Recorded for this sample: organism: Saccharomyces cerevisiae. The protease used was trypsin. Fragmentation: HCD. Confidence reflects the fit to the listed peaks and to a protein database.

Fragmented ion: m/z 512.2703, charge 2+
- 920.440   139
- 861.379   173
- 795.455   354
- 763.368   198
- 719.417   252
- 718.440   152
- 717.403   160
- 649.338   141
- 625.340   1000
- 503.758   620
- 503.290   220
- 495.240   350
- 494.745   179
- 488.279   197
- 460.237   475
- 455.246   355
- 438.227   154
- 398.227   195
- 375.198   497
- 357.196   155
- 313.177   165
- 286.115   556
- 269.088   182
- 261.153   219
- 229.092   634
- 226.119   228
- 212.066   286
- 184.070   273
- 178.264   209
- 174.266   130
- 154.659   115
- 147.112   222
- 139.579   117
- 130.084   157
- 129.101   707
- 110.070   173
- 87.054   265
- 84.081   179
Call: NNGIHINNK
Match confidence: secure, 99%
Precursor error: +0.3 ppm
Explained intensity: 66%
Bonds covered: 8 of 8
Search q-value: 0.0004
Precursor neutral mass: 1022.526 Da
Termini: one end was not made by the enzyme
Residues the ladder does not order: none
Ion assignments: immonium K-NH3 = 84.08, a1 = 87.05, immonium H = 110.07, y1-H2O = 129.10, y1-NH3 = 130.08, y1 = 147.11, b2-NH3 = 212.07, b2 = 229.09, y2 = 261.15, b3-NH3 = 269.09, b3 = 286.12, y5²⁺ = 313.18, y3 = 375.20, y7²⁺ = 398.23, y8²⁺ = 455.25, y4 = 488.28, p-NH3²⁺ = 503.76, y5 = 625.34, b6 = 649.34, y7 = 795.46